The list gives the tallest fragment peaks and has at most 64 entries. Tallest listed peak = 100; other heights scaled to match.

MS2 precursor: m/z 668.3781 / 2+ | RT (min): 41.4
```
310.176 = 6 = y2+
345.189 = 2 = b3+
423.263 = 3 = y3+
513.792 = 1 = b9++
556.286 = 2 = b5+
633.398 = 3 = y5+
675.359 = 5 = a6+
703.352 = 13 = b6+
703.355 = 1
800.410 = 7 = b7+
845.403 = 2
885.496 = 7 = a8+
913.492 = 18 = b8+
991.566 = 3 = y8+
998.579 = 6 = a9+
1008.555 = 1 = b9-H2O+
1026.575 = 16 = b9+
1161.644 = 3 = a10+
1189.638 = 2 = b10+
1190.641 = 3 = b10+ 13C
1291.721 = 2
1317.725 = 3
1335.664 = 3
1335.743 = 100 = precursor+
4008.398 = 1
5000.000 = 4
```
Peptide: TSRPNFPILYK
Reliability: more likely than not
Competing matches: TSRPNFPIIYK (less likely)

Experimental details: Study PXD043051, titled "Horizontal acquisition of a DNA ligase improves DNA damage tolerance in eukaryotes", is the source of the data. The biological material was derived from Adineta vaga. Recorded for this sample: material: whole animal soluble protein extract. Digestion: trypsin. Instrument for these spectra: timsTOF Pro.